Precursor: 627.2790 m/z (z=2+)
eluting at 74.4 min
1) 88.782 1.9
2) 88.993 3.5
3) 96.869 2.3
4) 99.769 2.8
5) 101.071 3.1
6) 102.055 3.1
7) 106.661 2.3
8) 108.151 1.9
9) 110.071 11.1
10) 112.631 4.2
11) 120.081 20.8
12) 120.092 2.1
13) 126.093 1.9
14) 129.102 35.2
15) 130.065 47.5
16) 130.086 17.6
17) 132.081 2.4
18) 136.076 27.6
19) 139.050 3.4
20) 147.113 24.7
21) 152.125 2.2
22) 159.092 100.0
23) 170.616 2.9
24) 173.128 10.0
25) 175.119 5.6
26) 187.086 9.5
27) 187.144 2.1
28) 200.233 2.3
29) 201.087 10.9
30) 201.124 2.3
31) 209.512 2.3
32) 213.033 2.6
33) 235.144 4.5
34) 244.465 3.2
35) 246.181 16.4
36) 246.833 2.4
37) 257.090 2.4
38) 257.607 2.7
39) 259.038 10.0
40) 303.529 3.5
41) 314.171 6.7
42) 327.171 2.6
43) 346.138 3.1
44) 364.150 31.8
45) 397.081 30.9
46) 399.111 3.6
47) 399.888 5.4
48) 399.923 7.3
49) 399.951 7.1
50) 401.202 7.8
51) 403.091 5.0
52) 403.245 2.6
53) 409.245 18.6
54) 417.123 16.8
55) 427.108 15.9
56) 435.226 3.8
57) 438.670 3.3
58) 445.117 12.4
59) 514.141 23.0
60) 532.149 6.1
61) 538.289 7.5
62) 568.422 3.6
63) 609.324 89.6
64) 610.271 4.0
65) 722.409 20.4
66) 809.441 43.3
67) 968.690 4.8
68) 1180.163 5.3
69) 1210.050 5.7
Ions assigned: y1 +K 147.113 | y2 +V 246.181 | y3 +Y 409.245 | y4 +E 538.289 | y5 +A 609.324 | y6 +I 722.409 | y7 +S 809.441 | b2 +C[Pyro-carbamidomethyl]D 259.038 | b3 +W 445.117 | b4 +S 532.149 | y1-H2O 129.102 | y1-NH3 130.086 | b3-H2O 427.108 | b4-H2O 514.141 | a3 417.123 | int SI-CO 173.128 | int AE 201.087 | int SI 201.124 | int IAE 314.171 | int AEY-H2O 346.138 | int AEY 364.150 | int SIAE 401.202 | imm(E) 102.055 | imm(Y) 136.076 | imm(W) 159.092
Putative peptide: C[Pyro-carbamidomethyl]DWSIAEYVK - moderate

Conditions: organism=Schistosoma mansoni. Sample details: material: esophageal fragment; time: adult, 45 days after mouse infection. The peptides come from proteins digested with trypsin.